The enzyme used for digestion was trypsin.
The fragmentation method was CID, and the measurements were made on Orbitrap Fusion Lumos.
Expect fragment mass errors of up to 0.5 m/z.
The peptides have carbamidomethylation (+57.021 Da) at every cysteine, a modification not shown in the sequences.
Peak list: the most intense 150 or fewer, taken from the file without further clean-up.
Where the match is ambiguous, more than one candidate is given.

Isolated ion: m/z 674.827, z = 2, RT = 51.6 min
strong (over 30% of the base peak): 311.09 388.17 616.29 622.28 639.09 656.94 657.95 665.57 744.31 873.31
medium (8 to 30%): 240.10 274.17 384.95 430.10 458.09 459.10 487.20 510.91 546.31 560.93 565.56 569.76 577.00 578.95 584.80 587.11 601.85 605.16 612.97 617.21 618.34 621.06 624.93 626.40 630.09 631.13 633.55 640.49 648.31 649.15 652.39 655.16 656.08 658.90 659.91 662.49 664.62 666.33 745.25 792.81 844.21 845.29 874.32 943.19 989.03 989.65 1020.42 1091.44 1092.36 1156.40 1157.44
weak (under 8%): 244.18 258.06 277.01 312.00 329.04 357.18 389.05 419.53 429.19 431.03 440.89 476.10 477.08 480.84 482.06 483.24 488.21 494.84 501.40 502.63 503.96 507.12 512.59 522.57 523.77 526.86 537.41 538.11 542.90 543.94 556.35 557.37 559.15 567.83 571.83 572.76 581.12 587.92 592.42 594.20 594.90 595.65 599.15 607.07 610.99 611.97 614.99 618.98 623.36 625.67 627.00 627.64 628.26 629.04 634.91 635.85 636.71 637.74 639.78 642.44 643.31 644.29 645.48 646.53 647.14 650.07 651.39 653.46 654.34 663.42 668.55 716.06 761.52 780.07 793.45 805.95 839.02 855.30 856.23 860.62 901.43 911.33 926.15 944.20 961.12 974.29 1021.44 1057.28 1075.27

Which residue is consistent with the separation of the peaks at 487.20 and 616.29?
The two peaks differ by 129.09; this matches glutamate (E), residue mass 129.04.

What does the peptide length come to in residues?
The peptide is 11 residues long.

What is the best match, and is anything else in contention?
EQAFEQEVNVR (0.99)

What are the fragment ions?
274.17: y2, 388.17: y3, 487.20: y4, 616.29: y5, 744.31: y6, 873.31: y7, 1020.42: y8, 510.91: y8²⁺, 1091.44: y9, 546.31: y9²⁺, 258.06: b2, 329.04: b3, 476.10: b4, 605.16: b5, 240.10: b2-H2O, 311.09: b3-H2O, 458.09: b4-H2O, 587.11: b5-H2O, 844.21: b7-H2O, 1156.40: b10-H2O, 1157.44: b10-NH3, 665.57: precursor-H2O²⁺, 389.05: y3 13C, 488.21: y4 13C, 587.92: b5-H2O 13C, 617.21: y5 13C, 745.25: y6 13C, 874.32: y7 13C, 1021.44: y8 13C

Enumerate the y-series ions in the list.
y2, y3, y4, y5, y6, y7, y8 and y9.

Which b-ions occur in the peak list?
b2, b3, b4 and b5.

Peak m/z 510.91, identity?
The peak at m/z 510.91 comes from y8²⁺, that is, the last 8 residues (FEQEVNVR), charge 2+.

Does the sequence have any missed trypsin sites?
Count: 0.